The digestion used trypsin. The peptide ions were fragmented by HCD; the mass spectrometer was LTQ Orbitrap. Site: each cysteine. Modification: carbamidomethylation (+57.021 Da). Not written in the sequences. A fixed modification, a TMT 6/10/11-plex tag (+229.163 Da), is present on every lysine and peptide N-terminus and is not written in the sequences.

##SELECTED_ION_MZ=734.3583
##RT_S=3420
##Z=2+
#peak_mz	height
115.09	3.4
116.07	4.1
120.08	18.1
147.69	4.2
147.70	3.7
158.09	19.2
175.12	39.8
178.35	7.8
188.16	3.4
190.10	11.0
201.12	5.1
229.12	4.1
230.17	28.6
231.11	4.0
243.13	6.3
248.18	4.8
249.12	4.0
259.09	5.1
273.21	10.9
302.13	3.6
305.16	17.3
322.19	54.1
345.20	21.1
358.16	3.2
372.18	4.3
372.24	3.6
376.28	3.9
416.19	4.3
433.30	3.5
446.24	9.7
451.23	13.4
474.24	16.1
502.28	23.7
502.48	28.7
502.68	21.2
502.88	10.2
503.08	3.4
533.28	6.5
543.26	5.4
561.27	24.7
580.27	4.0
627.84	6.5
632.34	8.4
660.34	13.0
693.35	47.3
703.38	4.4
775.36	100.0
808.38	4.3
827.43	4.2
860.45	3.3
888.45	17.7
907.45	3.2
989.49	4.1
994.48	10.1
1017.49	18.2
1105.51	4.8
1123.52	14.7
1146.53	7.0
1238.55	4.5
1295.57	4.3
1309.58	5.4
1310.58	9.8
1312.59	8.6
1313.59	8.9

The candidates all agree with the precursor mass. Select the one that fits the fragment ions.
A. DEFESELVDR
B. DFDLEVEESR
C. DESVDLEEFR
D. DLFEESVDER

Choose C, DESVDLEEFR. Number of matched b and y ions: 5 for A, 3 for B, 17 for C and 3 for D.

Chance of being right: 99%
Peak annotations: 120.08 (F immonium) | 158.09 (y1-17) | 175.12 (y1) | 201.12 (internal DL-28) | 229.12 (internal DL) | 230.17 (whole tag) | 243.13 (internal LE) | 259.09 (internal EE) | 302.13 (internal SVD) | 305.16 (y2-17) | 322.19 (y2) | 345.20 (b1) | 358.16 (internal DLE) | 372.18 (internal LEE) | 446.24 (a2) | 451.23 (y3) | 474.24 (b2) | 533.28 (a3) | 543.26 (b3-18) | 561.27 (b3) | 580.27 (y4) | 632.34 (a4) | 660.34 (b4) | 693.35 (y5) | 775.36 (b5) | 808.38 (y6) | 860.45 (a6) | 888.45 (b6) | 907.45 (y7) | 989.49 (a7) | 994.48 (y8) | 1017.49 (b7) | 1105.51 (y9-18) | 1123.52 (y9) | 1146.53 (b8)